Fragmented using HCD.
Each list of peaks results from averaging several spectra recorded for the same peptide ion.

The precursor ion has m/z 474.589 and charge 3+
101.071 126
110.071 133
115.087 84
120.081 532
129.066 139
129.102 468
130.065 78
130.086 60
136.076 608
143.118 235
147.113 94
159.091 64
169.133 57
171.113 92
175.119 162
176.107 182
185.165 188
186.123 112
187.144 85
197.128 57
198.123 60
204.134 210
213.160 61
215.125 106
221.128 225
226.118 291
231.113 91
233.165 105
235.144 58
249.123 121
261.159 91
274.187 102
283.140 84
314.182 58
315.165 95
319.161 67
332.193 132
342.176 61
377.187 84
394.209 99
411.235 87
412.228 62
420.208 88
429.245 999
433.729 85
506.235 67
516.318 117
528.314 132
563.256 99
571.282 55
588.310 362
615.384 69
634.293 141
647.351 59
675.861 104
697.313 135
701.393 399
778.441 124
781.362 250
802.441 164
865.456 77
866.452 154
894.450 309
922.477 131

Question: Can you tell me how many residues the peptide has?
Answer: It contains 13 residues.

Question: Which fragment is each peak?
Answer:
147.11	y1
204.13	y2
332.19	y3
429.25	y4
215.13	y4^2
528.31	y5
647.35	y11^2
675.86	y12^2
129.07	b2
634.29	b6
781.36	b7
894.45	b8
129.10	y1-H2O
130.09	y1-NH3
186.12	y2-H2O
314.18	y3-H2O
315.17	y3-NH3
411.24	y4-H2O
101.07	a2
866.45	a8
169.13	internal VP-CO
185.17	internal LV-CO
197.13	internal VP
198.12	internal PQ-CO
213.16	internal LV
226.12	internal PQ
233.17	internal FL-CO
261.16	internal FL
283.14	internal PQG
506.24	internal YARN(+0.98)
120.08	Imm-F
136.08	Imm-Y

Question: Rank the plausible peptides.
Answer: AGYARN(+0.98)FLVPQGK (0.99)